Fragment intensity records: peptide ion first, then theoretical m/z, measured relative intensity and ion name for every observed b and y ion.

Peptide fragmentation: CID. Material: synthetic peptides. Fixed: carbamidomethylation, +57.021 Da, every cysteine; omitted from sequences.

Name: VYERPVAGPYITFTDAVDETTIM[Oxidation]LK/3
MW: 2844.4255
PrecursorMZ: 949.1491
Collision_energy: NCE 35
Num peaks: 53
392.182 4 b(3)
407.232 36 y(3)
408.224 6 b(7)++
426.231 1 y(7)++
485.261 1 b(9)++
520.316 17 y(4)
548.283 8 b(4)
566.793 6 b(10)++
621.364 33 y(5)
623.335 6 b(11)++
626.310 6 y(11)++
645.336 7 b(5)
673.859 12 b(12)++
676.834 2 y(12)++
722.412 33 y(6)
744.404 8 b(6)
747.393 23 b(13)++
750.369 16 y(13)++
797.917 41 b(14)++
800.892 13 y(14)++
815.441 27 b(7)
851.454 40 y(7)
855.430 36 b(15)++
857.434 10 y(15)++
872.462 24 b(8)
890.949 83 b(16)++
940.483 43 b(17)++
966.481 83 y(8)
969.515 5 b(9)
987.492 2 y(17)++
997.997 29 b(18)++
1016.003 4 y(18)++
1051.522 11 y(19)++
1062.518 39 b(19)++
1065.550 69 y(9)
1113.042 49 b(20)++
1132.579 19 b(10)
1136.587 31 y(10)
1149.582 1 y(21)++
1163.566 39 b(21)++
1220.108 100 b(22)++
1227.633 8 y(22)++
1245.663 11 b(11)
1251.614 18 y(11)
1293.625 49 b(23)++
1346.710 10 b(12)
1350.167 34 b(24)++
1352.661 23 y(12)
1373.686 4 y(24)++
1493.779 6 b(13)
1499.730 11 y(13)
1594.826 4 b(14)
1600.777 6 y(14)

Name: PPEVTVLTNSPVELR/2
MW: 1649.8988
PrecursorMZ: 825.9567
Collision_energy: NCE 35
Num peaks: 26
288.203 11 y(2)
324.155 14 b(3)
417.246 2 y(3)
423.224 21 b(4)
516.314 1 y(4)
524.271 10 b(5)
613.367 19 y(5)
614.848 5 y(11)++
623.340 14 b(6)
700.399 24 y(6)
736.424 17 b(7)
777.430 6 y(14)++
814.442 14 y(7)
837.472 4 b(8)
915.489 83 y(8)
951.515 4 b(9)
1028.573 100 y(9)
1038.547 5 b(10)
1127.642 37 y(10)
1228.690 45 y(11)
1234.668 2 b(12)
1327.758 16 y(12)
1363.710 8 b(13)
1456.801 8 y(13)
1476.794 3 b(14)
1553.853 5 y(14)

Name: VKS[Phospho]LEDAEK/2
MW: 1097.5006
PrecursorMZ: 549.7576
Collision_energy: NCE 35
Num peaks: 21
228.171 65 b(2)
276.155 12 y(2)
296.135 3 y(5)++
319.151 2 b(5)++
347.193 86 y(3)
352.677 2 y(6)++
376.665 6 b(6)++
395.169 5 b(3)
412.184 4 b(7)++
436.176 3 y(7)++
462.219 63 y(4)
476.705 14 b(8)++
508.253 12 b(4)
591.262 34 y(5)
637.296 26 b(5)
704.346 61 y(6)
752.323 48 b(6)
823.360 13 b(7)
871.344 100 y(7)
952.402 29 b(8)
999.439 2 y(8)

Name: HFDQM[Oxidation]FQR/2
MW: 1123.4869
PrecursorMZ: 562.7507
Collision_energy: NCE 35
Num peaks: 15
285.135 74 b(2)
303.178 2 y(2)
338.131 4 b(5)++
363.174 2 y(5)++
400.162 28 b(3)
411.666 2 b(6)++
450.246 5 y(3)
494.221 15 y(7)++
528.220 5 b(4)
597.281 6 y(4)
675.255 6 b(5)
725.340 41 y(5)
822.324 4 b(6)
840.367 100 y(6)
987.435 49 y(7)

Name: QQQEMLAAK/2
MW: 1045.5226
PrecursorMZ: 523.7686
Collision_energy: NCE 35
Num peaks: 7
218.150 36 y(2)
289.187 100 y(3)
395.710 45 y(7)++
402.271 91 y(4)
533.312 73 y(5)
662.354 55 y(6)
790.413 55 y(7)

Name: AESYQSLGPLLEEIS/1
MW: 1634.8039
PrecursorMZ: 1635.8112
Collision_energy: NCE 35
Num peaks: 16
579.241 5 b(5)
779.357 4 b(7)
800.440 28 y(7)
836.378 4 b(8)
857.461 57 y(8)
933.431 1 b(9)
970.546 17 y(9)
1046.515 12 b(10)
1057.578 19 y(10)
1159.599 29 b(11)
1185.636 9 y(11)
1288.642 31 b(12)
1348.699 6 y(12)
1417.685 47 b(13)
1435.731 6 y(13)
1530.769 100 b(14)

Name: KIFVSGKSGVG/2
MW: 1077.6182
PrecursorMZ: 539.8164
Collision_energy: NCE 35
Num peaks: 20
224.132 4 y(5)++
242.186 13 b(2)
319.161 2 y(4)
389.255 10 b(3)
424.255 2 b(8)++
447.256 6 y(5)
452.766 3 b(9)++
475.769 2 y(10)++
488.323 43 b(4)
502.300 23 b(10)++
504.278 24 y(6)
575.355 10 b(5)
591.310 56 y(7)
632.377 4 b(6)
690.378 34 y(8)
760.472 9 b(7)
837.446 100 y(9)
847.504 2 b(8)
904.525 2 b(9)
950.531 41 y(10)

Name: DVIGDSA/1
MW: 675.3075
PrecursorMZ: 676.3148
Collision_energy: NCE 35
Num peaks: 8
215.103 6 b(2)
328.187 19 b(3)
349.135 9 y(4)
385.208 13 b(4)
462.219 100 y(5)
500.235 50 b(5)
561.288 3 y(6)
587.267 92 b(6)

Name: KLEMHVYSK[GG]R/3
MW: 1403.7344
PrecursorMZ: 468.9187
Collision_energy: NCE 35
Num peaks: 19
175.119 2 y(1)
242.186 1 b(2)
320.168 17 b(5)++
334.180 4 y(4)++
369.702 15 b(6)++
371.229 4 b(3)
383.714 25 y(5)++
417.257 4 y(2)
451.234 7 b(7)++
452.243 9 y(6)++
502.269 3 b(4)
504.289 31 y(3)
517.764 18 y(7)++
582.285 17 y(8)++
638.827 63 y(9)++
639.328 100 b(5)
667.352 70 y(4)
738.397 3 b(6)
766.421 15 y(5)

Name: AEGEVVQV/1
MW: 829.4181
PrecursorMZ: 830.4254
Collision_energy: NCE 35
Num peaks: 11
246.145 2 y(2)
258.108 6 b(3)
345.213 10 y(3)
387.151 6 b(4)
444.282 5 y(4)
486.219 36 b(5)
573.324 2 y(5)
585.288 97 b(6)
630.346 12 y(6)
713.346 100 b(7)
759.388 1 y(7)

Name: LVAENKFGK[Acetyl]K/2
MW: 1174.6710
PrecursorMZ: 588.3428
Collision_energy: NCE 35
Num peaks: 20
213.160 10 b(2)
284.197 5 b(3)
317.218 2 y(2)
374.240 8 y(3)
382.227 7 y(6)++
413.239 5 b(4)
446.748 4 y(7)++
482.267 100 y(8)++
521.308 20 y(4)
527.282 2 b(5)
531.801 22 y(9)++
649.403 7 y(5)
655.377 4 b(6)
763.446 27 y(6)
802.446 5 b(7)
859.467 2 b(8)
892.489 14 y(7)
963.526 56 y(8)
1029.573 10 b(9)
1062.594 1 y(9)